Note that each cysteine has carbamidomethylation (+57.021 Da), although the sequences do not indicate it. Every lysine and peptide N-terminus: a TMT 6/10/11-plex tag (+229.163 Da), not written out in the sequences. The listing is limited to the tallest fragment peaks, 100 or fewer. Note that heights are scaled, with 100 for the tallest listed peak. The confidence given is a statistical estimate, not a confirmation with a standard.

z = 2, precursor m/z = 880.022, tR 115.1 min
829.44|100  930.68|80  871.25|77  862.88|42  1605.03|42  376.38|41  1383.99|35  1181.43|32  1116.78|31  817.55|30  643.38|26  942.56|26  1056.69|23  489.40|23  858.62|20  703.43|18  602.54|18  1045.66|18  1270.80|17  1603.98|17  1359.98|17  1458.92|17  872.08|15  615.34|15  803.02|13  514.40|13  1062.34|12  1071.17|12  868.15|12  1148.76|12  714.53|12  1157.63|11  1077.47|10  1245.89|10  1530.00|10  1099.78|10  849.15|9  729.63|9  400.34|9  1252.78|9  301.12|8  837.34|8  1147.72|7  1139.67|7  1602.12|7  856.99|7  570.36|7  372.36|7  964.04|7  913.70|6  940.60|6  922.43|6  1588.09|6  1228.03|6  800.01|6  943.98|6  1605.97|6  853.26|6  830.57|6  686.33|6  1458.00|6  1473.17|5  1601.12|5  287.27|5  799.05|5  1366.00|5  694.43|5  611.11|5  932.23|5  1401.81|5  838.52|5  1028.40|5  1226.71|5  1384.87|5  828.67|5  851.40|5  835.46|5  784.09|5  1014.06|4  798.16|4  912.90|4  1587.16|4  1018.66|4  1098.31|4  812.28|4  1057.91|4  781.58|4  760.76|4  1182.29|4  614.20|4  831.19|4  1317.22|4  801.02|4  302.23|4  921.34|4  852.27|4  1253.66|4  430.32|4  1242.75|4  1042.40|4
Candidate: GLNEADINTLIK
ID confidence: 0.99
Chemical formula: C72[13C]8H137N17[15N]2O24
Calculated monoisotopic mass: 1758.0293 Da
Protein match: Nascent polypeptide-associated complex subunit alpha (PAPYR_5623, A0ABQ8UHE0)
Measured neutral mass: 1758.029 Da
Specificity: one end was not made by the enzyme
Order not shown by the fragments: none
Assigned peaks: 287.27 -> b1, 372.36 -> a2, 376.38 -> y1, 400.34 -> b2, 489.40 -> y2, 514.40 -> b3, 602.54 -> y3, 615.34 -> a4, 643.38 -> b4, 703.43 -> y4, 714.53 -> b5, 817.55 -> y5, 829.44 -> b6, 830.57 -> b6 isotope, 871.25 -> precursor-H2O 2+, 913.70 -> y6-NH3, 930.68 -> y6, 942.56 -> b7, 1045.66 -> y7, 1056.69 -> b8, 1099.78 -> y8-NH3, 1116.78 -> y8, 1139.67 -> b9-H2O, 1157.63 -> b9, 1242.75 -> a10, 1245.89 -> y9, 1252.78 -> b10-H2O, 1270.80 -> b10, 1359.98 -> y10, 1383.99 -> b11, 1384.87 -> b11 isotope

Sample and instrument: In terms of species, the sample is from Paratrimastix pyriformis. The sample: material: cells; tmt channels: differential centrifugation subcellular fractions (LOPIT). Protease used: trypsin. Acquisition: CID on Orbitrap Fusion. Expect fragment mass errors of up to 0.5 m/z.